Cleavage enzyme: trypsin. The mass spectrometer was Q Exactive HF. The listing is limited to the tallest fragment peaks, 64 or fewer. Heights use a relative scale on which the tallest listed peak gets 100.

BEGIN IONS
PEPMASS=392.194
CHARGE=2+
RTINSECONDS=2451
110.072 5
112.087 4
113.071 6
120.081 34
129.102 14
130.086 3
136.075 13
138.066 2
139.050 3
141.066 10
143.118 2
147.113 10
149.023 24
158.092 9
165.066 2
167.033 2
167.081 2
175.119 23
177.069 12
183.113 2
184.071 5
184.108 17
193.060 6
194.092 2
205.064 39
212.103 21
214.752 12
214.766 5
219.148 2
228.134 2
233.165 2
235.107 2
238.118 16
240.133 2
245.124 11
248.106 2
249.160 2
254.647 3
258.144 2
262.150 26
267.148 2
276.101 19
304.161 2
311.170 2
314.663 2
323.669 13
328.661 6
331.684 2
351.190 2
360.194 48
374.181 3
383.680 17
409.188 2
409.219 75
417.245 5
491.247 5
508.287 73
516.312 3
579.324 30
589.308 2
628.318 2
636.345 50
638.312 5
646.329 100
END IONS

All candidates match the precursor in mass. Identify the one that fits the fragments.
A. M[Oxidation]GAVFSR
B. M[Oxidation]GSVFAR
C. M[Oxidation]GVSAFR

Choice A, M[Oxidation]GAVFSR. Matched b and y ions: 9 for A, 4 for B and 4 for C.

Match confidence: 0.99
Peak identities: 175.12 = y1; 262.15 = y2; 409.22 = y3; 508.29 = y4; 254.65 = y4++; 579.32 = y5; 636.35 = y6; 205.06 = b2; 276.10 = b3; 158.09 = y1-NH3; 245.12 = y2-NH3; 141.07 = b2-CH4SO; 212.10 = b3-CH4SO; 311.17 = b4-CH4SO; 177.07 = a2; 248.11 = a3; 360.19 = p-CH4SO++; 383.68 = p-NH3++; 228.13 = internal GAV; 235.11 = internal FS; 112.09 = imm. R-NH3; 120.08 = imm. F